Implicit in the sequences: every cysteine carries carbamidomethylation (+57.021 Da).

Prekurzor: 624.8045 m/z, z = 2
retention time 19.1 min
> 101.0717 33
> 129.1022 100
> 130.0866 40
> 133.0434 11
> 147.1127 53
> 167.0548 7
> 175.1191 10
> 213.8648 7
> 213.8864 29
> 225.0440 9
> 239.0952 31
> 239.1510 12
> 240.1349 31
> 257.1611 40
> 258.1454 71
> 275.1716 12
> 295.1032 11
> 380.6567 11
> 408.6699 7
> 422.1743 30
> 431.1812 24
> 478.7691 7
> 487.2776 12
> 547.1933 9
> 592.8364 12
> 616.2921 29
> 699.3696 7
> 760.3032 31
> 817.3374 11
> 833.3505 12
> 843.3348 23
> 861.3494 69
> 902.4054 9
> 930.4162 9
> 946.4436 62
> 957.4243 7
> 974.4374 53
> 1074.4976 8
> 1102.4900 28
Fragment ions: [(147.1127, "y1 +K"), (275.1716, "y2 +Q"), (487.2776, "y8^2+"), (547.1933, "b4"), (760.3032, "b6 +VN"), (380.6567, "b6^2+"), (861.3494, "b7 +T"), (431.1812, "b7^2+"), (974.4374, "b8 +L"), (1102.4900, "b9 +Q"), (129.1022, "y1-H2O"), (130.0866, "y1-NH3"), (257.1611, "y2-H2O"), (258.1454, "y2-NH3"), (478.7691, "y8-NH3^2+"), (843.3348, "b7-H2O"), (422.1743, "b7-H2O^2+"), (133.0434, "a1"), (946.4436, "a8"), (1074.4976, "a9"), (616.2921, "precursor-NH3^2+"), (101.0717, "Imm-Q")]
Matches:
* CDDRVNTLQK, probability 0.99
Mods: only the fixed ones | Molecular formula: C49H85N17O19S | Calculated monoisotopic mass: 1247.5928 Da | Matched intensity: 77% | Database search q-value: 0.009

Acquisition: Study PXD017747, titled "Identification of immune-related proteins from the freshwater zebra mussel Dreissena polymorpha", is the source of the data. Taxon: Dreissena polymorpha. Protein cleavage by trypsin. Note that the instrument was Q Exactive HF.